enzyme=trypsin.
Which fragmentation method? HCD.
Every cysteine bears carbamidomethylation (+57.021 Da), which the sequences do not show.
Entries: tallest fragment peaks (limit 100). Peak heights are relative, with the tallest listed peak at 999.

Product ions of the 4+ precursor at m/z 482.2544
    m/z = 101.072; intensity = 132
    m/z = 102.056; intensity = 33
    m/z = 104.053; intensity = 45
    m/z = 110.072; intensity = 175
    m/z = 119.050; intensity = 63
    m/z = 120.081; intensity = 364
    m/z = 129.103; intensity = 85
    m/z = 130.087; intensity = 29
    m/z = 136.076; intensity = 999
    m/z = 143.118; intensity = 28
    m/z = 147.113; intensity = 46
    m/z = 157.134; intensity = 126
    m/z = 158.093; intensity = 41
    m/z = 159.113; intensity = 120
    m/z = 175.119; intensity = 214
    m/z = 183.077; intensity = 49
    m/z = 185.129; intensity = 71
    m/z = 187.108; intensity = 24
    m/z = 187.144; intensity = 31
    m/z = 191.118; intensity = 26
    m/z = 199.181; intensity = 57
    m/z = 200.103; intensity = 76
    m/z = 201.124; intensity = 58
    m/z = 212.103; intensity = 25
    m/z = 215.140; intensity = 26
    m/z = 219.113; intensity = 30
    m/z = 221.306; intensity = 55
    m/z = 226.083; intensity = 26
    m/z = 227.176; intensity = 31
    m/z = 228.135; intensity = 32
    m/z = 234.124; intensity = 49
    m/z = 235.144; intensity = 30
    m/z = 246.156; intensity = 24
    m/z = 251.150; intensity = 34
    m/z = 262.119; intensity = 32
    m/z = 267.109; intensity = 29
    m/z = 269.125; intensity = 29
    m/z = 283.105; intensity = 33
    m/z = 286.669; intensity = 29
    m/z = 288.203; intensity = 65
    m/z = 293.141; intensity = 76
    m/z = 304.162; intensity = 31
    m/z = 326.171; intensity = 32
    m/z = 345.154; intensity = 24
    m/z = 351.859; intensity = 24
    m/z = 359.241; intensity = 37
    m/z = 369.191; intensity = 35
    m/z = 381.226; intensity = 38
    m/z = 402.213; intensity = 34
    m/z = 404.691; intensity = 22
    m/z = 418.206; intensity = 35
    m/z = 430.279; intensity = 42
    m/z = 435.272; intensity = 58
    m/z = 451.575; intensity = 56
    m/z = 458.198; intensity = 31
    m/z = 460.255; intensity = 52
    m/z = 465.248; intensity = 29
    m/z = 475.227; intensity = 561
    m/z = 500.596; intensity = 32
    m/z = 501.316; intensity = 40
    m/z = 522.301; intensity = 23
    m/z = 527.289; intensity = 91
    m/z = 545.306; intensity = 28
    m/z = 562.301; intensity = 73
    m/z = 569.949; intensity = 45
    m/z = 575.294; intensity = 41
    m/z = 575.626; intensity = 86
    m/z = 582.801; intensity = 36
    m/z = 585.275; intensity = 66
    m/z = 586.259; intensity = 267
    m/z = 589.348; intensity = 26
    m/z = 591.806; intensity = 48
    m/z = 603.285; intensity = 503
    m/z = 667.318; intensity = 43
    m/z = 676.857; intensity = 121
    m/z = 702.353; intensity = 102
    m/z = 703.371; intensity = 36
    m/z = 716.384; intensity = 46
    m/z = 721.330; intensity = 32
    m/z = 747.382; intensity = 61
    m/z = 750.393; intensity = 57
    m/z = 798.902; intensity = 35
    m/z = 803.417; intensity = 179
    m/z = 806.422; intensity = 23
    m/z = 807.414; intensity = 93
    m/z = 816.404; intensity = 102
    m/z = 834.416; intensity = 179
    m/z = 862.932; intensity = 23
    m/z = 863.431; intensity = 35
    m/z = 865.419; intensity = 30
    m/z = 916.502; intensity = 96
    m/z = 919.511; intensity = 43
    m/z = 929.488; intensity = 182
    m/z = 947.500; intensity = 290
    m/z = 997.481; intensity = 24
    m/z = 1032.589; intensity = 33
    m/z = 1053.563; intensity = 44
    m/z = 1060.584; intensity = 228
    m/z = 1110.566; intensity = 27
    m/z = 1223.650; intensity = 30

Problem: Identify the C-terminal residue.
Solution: R = arginine.

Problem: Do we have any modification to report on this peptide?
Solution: Yes. Modification list: deamidation on Q8.

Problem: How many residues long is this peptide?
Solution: 17 amino acid residues.

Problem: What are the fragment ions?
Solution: 175.119: y1 | 288.203: y2 | 435.272: y3 | 286.669: y4^2+ | 716.384: y6 | 803.417: y7 | 402.213: y7^2+ | 916.502: y8 | 1053.563: y9 | 527.289: y9^2+ | 351.859: y9^3+ | 591.806: y10^2+ | 676.857: y12^2+ | 451.575: y12^3+ | 750.393: y13^2+ | 500.596: y13^3+ | 807.414: y14^2+ | 185.129: b2 | 562.301: b10^2+ | 158.093: y1-NH3 | 582.801: y10-H2O^2+ | 798.902: y14-NH3^2+ | 862.932: y15-NH3^2+ | 157.134: a2 | 101.072: immonium Q | 110.072: immonium H | 120.081: immonium F | 863.431: y15-NH3^2+ iso1

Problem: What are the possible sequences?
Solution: IAQNFGLQ(+0.98)HLSSGHFLR - confident

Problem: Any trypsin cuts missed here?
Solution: Missed sites: 0.

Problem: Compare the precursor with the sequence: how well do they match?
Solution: Calculated m/z 482.2550 implies an error of -1.2 ppm.

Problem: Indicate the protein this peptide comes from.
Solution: Adenylate kinase 4, mitochondrial (AK4, P27144), residues 25 to 41.